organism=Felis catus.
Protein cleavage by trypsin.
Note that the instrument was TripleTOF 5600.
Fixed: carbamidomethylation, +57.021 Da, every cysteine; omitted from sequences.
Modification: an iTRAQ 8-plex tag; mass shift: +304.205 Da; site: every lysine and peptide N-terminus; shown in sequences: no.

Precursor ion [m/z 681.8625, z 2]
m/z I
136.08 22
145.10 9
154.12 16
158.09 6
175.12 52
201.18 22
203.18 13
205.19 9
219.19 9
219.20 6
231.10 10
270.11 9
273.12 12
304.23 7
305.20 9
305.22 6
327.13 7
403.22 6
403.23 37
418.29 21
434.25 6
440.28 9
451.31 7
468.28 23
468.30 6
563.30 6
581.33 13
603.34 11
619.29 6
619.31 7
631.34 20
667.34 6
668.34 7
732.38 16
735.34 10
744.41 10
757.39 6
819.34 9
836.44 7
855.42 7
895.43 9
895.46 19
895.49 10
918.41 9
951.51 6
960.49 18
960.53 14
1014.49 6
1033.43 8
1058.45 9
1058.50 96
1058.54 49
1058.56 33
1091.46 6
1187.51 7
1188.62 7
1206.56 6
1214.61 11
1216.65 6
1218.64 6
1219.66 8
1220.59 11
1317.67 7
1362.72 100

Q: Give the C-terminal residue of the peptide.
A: Residue: arginine (R).

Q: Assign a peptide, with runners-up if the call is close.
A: YYLTDIDR (prob. 98%)

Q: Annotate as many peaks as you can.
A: y1 (175.12), y3 (403.23), y5 (619.31), y6 (732.38), y7 (895.46), b1 (468.28), b2 (631.34), b5 (960.49), b7 (1188.62), y1-17 (158.09), y2-17 (273.12), a1 (440.28), a2 (603.34), precursor (1362.72), immonium Y (136.08)

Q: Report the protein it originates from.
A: Guanine nucleotide-binding protein subunit alpha (GNA14, A0ABI7XRH4), residues 155 to 162.

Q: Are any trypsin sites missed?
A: Count: 0.

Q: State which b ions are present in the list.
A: b1, b2, b5 and b7.